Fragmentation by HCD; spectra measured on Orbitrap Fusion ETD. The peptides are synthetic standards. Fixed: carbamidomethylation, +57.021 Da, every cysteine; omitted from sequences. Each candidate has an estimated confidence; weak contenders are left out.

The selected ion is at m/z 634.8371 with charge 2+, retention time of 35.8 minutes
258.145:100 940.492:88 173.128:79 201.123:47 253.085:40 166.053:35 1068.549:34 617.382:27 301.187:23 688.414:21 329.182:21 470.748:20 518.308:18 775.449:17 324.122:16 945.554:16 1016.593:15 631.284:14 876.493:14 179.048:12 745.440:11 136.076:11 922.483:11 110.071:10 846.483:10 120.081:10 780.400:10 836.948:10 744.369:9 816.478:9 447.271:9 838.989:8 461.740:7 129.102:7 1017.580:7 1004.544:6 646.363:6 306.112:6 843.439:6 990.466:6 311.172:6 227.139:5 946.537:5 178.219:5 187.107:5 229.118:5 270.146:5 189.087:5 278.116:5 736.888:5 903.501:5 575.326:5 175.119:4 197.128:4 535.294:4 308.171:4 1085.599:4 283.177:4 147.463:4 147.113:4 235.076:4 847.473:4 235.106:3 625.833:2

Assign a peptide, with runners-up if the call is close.
1) SLGAPVLHAVASM[Oxidation] | 99%

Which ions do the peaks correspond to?
* 166.053 = y1
* 253.085 = y2
* 324.122 = y3
* 631.284 = y6
* 744.369 = y7
* 843.439 = y8
* 940.492 = y9
* 470.748 = y9++
* 1068.549 = y11
* 201.123 = b2
* 258.145 = b3
* 329.182 = b4
* 775.449 = b8
* 846.483 = b9
* 945.554 = b10
* 1016.593 = b11
* 189.087 = y2-CH4SO
* 235.076 = y2-H2O
* 306.112 = y3-H2O
* 876.493 = y9-CH4SO
* 922.483 = y9-H2O
* 461.740 = y9-H2O++
* 1004.544 = y11-CH4SO
* 311.172 = b4-H2O
* 173.128 = a2
* 301.187 = a4
* 625.833 = prec-H2O++
* 197.128 = internal PV
* 308.171 = internal HAV
* 447.271 = internal PVLH
* 518.308 = internal PVLHA
* 617.382 = internal PVLHAV
* 110.071 = Imm-H
* 847.473 = b9 iso1
* 1017.580 = b11 iso1

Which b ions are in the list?
b2, b3, b4, b8, b9, b10 and b11.

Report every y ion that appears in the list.
y1, y2, y3, y6, y7, y8, y9 and y11.

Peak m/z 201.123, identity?
The ion b2 gives the peak at m/z 201.123; it corresponds to the first 2 residues (SL), charge 1+.